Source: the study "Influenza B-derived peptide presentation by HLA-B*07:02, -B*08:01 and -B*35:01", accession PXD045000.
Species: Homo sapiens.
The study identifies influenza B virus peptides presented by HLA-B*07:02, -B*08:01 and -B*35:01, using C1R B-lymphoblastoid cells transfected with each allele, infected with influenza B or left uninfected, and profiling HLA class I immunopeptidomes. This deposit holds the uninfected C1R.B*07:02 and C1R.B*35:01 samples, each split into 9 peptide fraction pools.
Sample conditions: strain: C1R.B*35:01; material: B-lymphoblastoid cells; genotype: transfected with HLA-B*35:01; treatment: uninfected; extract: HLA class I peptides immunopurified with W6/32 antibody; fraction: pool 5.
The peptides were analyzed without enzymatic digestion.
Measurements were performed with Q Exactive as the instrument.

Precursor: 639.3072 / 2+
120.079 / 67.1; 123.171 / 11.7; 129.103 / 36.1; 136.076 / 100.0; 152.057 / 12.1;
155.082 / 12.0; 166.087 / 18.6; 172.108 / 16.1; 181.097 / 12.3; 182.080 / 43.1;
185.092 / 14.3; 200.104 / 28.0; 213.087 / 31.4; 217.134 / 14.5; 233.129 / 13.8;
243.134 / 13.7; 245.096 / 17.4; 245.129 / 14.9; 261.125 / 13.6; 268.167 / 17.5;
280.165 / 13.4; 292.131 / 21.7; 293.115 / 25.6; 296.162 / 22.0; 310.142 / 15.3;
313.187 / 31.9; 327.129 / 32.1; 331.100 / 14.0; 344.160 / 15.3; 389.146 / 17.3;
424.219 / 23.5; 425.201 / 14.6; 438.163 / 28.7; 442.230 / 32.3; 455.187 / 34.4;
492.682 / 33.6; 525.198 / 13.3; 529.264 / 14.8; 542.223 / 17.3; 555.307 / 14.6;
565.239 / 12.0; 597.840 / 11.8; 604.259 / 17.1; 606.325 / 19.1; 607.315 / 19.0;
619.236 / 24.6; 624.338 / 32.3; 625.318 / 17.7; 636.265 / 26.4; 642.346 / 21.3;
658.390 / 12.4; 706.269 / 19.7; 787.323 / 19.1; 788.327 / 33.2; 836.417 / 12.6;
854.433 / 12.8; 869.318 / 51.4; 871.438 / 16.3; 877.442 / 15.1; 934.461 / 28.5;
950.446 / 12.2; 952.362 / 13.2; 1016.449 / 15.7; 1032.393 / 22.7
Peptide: QAIELSPDNQY
Certainty: firm, 99%
Also possible: none
Matched intensity: 44%
Backbone bonds with an ion: 8 of 10
Source protein: Interferon-induced protein with tetratricopeptide repeats 3 (IFIT3, O14879)
Species: Homo sapiens
Order not shown by the fragments: Q1-A2, P7-D8
Assignments:
imm. Y 136.076
a2+ 172.108
y1+ 182.080
b2+ 200.104
y2-H2O+ 292.131
y2-NH3+ 293.115
b3-NH3+ 296.162
y2+ 310.142
b3+ 313.187
PDN internal 327.129
b4-H2O+ 424.219
b4-NH3+ 425.201
b4+ 442.230
PDNQ internal 455.187
b5+ 555.307
y5-NH3+ 619.236
b6-H2O+ 624.338
b6-NH3+ 625.318
y5+ 636.265
b6+ 642.346
y6-NH3+ 706.269
b8-H2O+ 836.417
b8+ 854.433
b9-H2O+ 950.446